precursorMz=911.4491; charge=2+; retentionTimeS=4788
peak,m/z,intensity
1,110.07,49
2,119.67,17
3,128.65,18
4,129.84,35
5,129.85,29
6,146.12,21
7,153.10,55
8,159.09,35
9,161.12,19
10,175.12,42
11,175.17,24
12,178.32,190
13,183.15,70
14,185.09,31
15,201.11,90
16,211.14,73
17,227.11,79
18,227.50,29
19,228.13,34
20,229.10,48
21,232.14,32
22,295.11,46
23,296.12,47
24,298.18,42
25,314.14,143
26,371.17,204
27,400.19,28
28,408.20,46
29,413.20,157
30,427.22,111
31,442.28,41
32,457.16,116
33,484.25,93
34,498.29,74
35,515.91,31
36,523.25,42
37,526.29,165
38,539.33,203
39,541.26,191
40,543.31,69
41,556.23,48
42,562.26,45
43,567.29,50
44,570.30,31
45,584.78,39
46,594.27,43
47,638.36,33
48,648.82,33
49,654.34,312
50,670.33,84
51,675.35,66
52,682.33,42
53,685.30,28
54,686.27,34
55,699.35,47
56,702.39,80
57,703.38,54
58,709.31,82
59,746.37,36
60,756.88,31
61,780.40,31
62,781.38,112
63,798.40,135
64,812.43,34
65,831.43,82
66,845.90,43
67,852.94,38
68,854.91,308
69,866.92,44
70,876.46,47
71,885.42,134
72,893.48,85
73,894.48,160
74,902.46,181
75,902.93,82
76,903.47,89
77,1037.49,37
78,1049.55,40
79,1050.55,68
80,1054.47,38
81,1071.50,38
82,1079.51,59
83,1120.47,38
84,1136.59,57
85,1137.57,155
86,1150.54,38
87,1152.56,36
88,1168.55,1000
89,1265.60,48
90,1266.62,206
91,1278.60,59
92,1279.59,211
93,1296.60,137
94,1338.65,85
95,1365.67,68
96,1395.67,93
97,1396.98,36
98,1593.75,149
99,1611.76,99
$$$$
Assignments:
110.07,immonium H
159.09,immonium W
183.15,a2
185.09,internal PS
211.14,b2
227.11,y2
228.13,internal VQ
296.12,internal PSE-H2O
298.18,b3
314.14,internal PSE
371.17,y4
413.20,internal PSEV
427.22,b4
484.25,y5
498.29,a5
526.29,b5
541.26,internal PSEVQ
584.78,y10++
648.82,y11++
654.34,b6
670.33,y6
685.30,internal PWSQW
798.40,y7
845.90,y15-H2O++
854.91,y15++
866.92,b15++
885.42,y8
902.46,parent-H2O++
902.93,parent-NH3++
1054.47,y9-NH3
1071.50,y9
1150.54,y10-H2O
1152.56,b10
1168.55,y10
1278.60,y11-H2O
1279.59,y11-NH3
1296.60,y11
1338.65,b11
1395.67,y12
1593.75,y14-H2O
1611.76,y14
Candidate sequences:
1. IPSEVQPWSQWIGSHA (very high, 99%)
Modified residues: none; Formula: C84H120N22O24; Calculated mass: 1820.8846 Da; Precursor mass error: -0.5 ppm; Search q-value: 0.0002; Stretches of unproven order: G13-S14

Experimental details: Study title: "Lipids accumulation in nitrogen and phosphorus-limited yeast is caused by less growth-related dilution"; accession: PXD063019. Organisms in this study: Yarrowia lipolytica and Rhodotorula toruloides. Sample conditions: strain: IFO0880; material: cells; method: label-free data-dependent acquisition, Orbitrap Fusion Lumos. Proteins were digested with trypsin. Dissociation method: HCD.